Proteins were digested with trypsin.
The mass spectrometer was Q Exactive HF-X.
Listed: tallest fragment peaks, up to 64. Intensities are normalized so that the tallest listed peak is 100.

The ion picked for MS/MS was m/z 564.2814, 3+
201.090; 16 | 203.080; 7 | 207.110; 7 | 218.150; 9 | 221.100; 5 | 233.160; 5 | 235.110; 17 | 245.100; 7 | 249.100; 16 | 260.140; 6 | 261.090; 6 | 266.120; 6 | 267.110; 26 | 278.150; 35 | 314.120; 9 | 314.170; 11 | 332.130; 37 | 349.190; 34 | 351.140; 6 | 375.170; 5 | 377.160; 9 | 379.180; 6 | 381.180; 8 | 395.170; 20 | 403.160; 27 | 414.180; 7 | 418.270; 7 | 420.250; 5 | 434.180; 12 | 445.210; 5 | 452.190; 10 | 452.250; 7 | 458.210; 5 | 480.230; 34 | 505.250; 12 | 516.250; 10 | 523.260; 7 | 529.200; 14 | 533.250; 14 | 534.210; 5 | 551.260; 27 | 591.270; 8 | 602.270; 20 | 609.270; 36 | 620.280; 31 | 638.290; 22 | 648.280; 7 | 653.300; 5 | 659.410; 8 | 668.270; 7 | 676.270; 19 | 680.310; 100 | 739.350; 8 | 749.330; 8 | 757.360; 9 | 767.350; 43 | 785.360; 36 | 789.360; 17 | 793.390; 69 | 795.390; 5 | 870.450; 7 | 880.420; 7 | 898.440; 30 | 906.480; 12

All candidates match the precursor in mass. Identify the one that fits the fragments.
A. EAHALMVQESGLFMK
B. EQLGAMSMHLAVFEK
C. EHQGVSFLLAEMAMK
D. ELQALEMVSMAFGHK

C

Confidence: 99%
Marked peaks: {"278.150": "y2", "349.190": "y3", "480.230": "y4", "609.270": "y5", "680.310": "y6", "793.390": "y7", "906.480": "y8", "267.110": "b2", "395.170": "b3", "452.190": "b4", "551.260": "b5", "638.290": "b6", "785.360": "b7", "898.440": "b8", "591.270": "y5-H2O", "249.100": "b2-H2O", "377.160": "b3-H2O", "434.180": "b4-H2O", "533.250": "b5-H2O", "620.280": "b6-H2O", "767.350": "b7-H2O", "880.420": "b8-H2O", "523.260": "a5", "757.360": "a7", "870.450": "a8", "235.110": "internal SF", "261.090": "internal EM", "314.170": "internal LAE", "332.130": "internal AEM", "445.210": "internal LAEM"}